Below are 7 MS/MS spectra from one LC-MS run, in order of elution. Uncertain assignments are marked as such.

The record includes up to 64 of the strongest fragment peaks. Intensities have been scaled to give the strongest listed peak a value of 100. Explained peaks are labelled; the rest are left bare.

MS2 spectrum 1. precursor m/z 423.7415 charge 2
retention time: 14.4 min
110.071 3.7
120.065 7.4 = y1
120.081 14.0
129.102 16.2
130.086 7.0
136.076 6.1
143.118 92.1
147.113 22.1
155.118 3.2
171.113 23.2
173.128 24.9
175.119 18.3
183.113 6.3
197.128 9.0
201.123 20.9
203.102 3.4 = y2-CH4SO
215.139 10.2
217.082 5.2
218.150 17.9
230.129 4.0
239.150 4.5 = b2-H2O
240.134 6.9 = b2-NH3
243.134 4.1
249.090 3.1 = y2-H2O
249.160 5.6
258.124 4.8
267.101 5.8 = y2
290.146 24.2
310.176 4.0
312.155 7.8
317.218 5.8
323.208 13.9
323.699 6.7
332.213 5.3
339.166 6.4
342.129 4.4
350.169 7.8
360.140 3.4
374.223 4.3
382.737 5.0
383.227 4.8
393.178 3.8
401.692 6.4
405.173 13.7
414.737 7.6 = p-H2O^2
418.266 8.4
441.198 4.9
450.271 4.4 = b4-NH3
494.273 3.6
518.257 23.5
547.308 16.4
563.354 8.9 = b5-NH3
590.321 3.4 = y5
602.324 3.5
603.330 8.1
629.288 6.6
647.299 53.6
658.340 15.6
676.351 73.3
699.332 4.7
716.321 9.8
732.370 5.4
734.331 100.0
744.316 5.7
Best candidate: QKPILM[Oxidation]T
How sure: fair
Not ruled out: n/a
Looks chimeric with: GLEETVAK, charge 2, m/z 423.73; its peaks: y1 147.113, b2 171.113, y2 218.150, y3 317.218, y4 418.266, y5 547.308, y6 676.351

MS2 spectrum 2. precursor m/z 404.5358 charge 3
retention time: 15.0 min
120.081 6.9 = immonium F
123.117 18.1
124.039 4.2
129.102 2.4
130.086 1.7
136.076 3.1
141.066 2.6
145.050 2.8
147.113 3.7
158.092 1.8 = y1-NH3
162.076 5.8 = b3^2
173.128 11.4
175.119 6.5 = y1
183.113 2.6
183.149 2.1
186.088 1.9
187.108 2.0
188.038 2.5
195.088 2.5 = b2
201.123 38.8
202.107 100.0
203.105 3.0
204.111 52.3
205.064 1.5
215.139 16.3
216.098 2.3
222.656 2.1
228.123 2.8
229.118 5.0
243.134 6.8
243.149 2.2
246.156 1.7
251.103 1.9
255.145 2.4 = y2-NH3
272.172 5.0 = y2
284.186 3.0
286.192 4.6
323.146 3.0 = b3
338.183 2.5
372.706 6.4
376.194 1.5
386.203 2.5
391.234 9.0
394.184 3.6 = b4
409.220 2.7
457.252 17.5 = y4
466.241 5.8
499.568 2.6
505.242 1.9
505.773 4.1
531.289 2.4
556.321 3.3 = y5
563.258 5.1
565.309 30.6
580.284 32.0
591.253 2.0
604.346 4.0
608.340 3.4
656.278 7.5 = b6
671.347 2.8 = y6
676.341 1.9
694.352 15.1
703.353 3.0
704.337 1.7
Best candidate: GHQAFDVGQPR
How sure: good
Not ruled out: n/a
Mods: none; Error: +1.0 ppm; Cleavages seen: 8 of 10

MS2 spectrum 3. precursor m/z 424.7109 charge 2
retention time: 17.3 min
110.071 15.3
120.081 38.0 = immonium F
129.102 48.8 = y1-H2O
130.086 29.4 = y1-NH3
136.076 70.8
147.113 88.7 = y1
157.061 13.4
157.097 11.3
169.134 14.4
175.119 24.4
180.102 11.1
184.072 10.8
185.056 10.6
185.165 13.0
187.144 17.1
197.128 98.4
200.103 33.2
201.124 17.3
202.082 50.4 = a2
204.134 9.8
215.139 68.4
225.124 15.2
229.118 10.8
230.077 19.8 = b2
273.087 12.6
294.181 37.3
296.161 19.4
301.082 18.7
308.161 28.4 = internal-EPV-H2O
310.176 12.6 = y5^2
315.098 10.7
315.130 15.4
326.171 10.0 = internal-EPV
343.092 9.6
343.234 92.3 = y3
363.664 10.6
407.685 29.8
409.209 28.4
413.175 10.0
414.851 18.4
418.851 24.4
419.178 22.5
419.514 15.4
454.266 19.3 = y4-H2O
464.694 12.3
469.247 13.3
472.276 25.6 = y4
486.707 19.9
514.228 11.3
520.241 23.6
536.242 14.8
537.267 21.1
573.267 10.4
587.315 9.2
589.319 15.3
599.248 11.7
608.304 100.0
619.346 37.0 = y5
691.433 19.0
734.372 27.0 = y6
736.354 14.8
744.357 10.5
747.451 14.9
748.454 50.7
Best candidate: NDFEPVK
How sure: firm
Not ruled out: n/a
Mods: none; Error: -0.4 ppm; Cleavages seen: 5 of 6

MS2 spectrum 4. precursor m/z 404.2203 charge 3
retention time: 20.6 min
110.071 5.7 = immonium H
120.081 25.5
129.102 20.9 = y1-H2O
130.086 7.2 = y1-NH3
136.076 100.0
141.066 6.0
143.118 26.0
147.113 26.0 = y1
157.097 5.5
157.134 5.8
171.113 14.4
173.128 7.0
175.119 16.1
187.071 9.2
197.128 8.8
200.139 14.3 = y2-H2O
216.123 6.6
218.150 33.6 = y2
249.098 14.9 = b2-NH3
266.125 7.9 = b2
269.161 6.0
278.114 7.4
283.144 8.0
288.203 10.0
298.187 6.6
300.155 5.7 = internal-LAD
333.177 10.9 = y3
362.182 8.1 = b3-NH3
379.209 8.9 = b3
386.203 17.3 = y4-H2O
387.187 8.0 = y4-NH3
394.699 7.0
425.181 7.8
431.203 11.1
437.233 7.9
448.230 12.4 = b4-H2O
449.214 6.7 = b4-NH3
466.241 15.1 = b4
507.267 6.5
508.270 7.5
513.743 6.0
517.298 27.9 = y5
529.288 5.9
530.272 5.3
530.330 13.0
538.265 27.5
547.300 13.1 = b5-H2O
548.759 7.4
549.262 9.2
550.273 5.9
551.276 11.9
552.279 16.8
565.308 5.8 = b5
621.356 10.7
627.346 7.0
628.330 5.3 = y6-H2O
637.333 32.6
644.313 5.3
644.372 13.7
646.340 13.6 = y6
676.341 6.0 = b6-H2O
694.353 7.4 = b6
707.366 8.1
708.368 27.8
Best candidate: QHLSVELADAK
How sure: firm
Not ruled out: n/a
Mods: none; Error: +3.1 ppm; Cleavages seen: 8 of 10

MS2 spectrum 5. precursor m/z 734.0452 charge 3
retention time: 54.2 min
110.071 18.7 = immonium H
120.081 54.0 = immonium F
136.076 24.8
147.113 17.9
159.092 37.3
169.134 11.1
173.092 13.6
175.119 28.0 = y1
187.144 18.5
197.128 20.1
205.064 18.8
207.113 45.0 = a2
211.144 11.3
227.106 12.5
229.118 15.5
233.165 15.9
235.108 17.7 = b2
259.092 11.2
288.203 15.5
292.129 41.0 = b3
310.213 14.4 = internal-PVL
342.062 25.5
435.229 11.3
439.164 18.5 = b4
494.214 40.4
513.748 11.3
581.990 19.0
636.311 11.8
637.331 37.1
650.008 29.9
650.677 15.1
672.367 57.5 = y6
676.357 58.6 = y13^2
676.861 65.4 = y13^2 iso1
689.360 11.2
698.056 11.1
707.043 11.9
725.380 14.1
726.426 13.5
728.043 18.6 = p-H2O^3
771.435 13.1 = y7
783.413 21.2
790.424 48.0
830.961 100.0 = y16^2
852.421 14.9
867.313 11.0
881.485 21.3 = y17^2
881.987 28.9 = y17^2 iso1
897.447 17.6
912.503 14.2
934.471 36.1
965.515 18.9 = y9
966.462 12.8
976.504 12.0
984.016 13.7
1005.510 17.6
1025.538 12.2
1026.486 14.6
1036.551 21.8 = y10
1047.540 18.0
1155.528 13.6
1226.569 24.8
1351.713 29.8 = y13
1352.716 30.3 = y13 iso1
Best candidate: SFGM[Oxidation]TPVLPAFAGHVPEAVTR
How sure: firm
Not ruled out: n/a
Mods: oxidation on M4; Error: -0.4 ppm; Cleavages seen: 10 of 20

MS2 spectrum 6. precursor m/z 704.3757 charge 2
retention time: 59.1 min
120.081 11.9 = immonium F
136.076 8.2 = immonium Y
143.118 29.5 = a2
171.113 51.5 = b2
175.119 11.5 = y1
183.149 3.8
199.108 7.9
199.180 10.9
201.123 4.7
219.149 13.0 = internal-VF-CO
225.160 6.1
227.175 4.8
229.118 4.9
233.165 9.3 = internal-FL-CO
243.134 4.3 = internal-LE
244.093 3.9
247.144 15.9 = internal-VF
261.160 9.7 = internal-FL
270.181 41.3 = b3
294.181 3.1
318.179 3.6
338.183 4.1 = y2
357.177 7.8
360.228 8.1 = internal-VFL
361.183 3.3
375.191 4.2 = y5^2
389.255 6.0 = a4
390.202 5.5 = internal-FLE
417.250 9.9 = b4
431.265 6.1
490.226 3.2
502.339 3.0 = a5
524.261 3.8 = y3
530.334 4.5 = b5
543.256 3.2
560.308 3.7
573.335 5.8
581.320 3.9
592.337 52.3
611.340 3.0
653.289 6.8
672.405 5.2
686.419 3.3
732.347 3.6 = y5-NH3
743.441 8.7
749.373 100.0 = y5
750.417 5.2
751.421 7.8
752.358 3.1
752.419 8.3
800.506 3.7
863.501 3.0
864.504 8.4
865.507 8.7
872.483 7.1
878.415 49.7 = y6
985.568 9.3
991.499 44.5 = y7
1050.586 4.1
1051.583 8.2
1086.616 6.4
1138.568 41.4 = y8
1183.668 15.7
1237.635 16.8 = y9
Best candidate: AVVFLEPQWYR
How sure: firm
Not ruled out: n/a
Mods: none; Error: +1.5 ppm; Cleavages seen: 8 of 10

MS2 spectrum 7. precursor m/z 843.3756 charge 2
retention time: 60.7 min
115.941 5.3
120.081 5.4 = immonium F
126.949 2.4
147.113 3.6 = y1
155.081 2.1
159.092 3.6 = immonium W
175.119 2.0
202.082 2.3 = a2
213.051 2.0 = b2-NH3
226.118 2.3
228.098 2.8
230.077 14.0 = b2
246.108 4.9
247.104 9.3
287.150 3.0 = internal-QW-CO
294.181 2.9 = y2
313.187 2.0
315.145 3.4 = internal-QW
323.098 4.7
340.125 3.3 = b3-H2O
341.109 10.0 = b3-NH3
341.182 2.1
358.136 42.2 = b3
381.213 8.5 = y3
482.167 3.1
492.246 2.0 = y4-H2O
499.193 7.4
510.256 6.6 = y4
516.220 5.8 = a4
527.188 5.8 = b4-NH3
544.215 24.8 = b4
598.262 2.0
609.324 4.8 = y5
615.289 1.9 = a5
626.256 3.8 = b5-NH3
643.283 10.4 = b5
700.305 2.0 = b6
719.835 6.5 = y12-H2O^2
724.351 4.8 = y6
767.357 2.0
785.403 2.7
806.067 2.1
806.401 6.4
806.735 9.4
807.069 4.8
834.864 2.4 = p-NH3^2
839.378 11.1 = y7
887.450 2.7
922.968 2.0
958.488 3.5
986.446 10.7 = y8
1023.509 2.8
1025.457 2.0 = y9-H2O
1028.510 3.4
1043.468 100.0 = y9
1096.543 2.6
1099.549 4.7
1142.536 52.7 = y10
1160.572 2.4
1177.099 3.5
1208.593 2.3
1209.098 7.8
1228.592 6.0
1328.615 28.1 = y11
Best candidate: DNQWVGFDDVESFK
How sure: firm
Not ruled out: n/a
Mods: none; Error: -0.2 ppm; Cleavages seen: 12 of 13

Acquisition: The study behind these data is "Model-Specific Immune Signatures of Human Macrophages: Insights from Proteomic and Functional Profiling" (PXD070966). This one is from Homo sapiens. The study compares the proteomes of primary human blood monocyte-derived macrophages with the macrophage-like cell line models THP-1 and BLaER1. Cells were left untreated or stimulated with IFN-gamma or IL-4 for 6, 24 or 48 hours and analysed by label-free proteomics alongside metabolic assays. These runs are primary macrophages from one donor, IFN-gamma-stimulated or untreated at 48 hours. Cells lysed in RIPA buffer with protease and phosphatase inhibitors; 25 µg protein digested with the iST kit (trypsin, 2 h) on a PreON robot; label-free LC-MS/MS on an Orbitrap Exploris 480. The sample: material: PBMC-derived macrophages; treatment: IFN-gamma; dose: 10 ng/mL; time: 48 h; medium: RPMI-1640 with 5% human serum and M-CSF. Protease used: trypsin. Acquisition details: instrument Orbitrap Exploris 480, fragmentation HCD.